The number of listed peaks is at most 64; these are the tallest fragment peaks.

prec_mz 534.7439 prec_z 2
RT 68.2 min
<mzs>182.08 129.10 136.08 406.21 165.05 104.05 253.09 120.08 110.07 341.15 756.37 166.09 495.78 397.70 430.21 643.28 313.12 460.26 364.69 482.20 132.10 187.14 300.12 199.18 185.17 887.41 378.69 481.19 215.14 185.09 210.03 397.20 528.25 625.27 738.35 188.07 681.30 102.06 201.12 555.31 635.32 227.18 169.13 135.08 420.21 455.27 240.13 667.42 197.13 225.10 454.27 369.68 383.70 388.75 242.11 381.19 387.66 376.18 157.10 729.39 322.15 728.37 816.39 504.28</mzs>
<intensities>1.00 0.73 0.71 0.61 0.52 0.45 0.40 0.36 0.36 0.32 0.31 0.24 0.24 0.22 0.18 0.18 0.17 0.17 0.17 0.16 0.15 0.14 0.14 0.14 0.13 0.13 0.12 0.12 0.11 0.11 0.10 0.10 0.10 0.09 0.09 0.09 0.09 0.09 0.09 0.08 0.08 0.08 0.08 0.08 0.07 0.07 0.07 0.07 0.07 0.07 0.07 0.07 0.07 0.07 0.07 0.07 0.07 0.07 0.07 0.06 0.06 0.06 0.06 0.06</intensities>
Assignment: DHKFDLMY - almost certain, 99%
Mods: none; Formula: C49H69N11O14S; Bonds covered: 6 of 7; Measured neutral mass: 1067.473 Da; Residues whose order the peaks leave open: D1-H2
Assignments: 182.08 = y1, 136.08 = imm Y, 104.05 = imm M, 253.09 = b2, 120.08 = imm F, 110.07 = imm H, 756.37 = b6, 643.28 = b5, 313.12 = y2, 887.41 = b7, 378.69 = b6^2, 528.25 = b4, 625.27 = b5-18, 738.35 = b6-18, 225.10 = a2, 369.68 = b6-18^2, 381.19 = b3, 376.18 = int FDL, 322.15 = b5^2, 728.37 = a6, 816.39 = y6, 504.28 = int KFDL

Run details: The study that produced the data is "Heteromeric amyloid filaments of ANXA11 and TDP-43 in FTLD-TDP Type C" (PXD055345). The sample analysed here came from Homo sapiens. Recorded for this sample: material: prefrontal cortex, sarkosyl-insoluble filament extract; clinical group: FTLD-TDP type C; extract: sarkosyl-insoluble, chymotrypsin digest; fraction: 3. Enzymatic digestion was performed using chymotrypsin. Fragmentation: HCD; instrument: Q Exactive Plus.